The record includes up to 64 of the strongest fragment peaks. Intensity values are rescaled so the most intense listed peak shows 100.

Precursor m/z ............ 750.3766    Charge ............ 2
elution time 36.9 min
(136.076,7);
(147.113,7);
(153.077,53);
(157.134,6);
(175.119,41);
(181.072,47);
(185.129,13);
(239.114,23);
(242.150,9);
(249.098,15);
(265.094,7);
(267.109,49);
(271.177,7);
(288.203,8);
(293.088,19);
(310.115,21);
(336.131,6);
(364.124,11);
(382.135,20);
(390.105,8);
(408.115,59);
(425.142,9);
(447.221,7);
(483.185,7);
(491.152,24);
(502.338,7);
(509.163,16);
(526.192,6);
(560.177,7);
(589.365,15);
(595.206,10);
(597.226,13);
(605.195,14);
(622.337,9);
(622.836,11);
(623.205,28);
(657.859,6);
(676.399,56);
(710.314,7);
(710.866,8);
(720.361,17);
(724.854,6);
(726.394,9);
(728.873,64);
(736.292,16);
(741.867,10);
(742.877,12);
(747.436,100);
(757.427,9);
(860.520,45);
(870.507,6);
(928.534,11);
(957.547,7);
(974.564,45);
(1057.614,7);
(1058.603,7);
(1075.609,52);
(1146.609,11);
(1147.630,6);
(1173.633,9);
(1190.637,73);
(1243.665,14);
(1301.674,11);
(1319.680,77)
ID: [Carbamyl]-HEDTNLASSTLLR
Est. probability: 95%
Modifications: carbamylation on the N-terminus
Theoretical neutral mass: 1498.7376 Da
Bond coverage: 11 of 12
Neutral mass: 1498.739 Da
Residues whose order the peaks leave open: T10-L11
Fragment assignments:
y1: 175.119
y2: 288.203
y4: 502.338
y5: 589.365
y6: 676.399
y7: 747.436
y8: 860.520
y9: 974.564
y10: 1075.609
y11: 1190.637
y12: 1319.680
b1: 181.072
b2: 310.115
b3: 425.142
b4: 526.192
y2-NH3: 271.177
y12-H2O: 1301.674
b5-NH3: 623.205
b6-NH3: 736.292
a1: 153.077
precursor-NH3(2+): 741.867
int LA-CO: 157.134
int LA: 185.129

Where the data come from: Sample origin: Homo sapiens. Recorded for this sample: clinical group: histologically normal; time: adult; material: monocytes; extract: basic reversed-phase peptide fractionation; method: basic reversed-phase fractionation, LTQ Orbitrap Elite; fraction: 02. Digestion of the proteins employed trypsin. These are HCD spectra.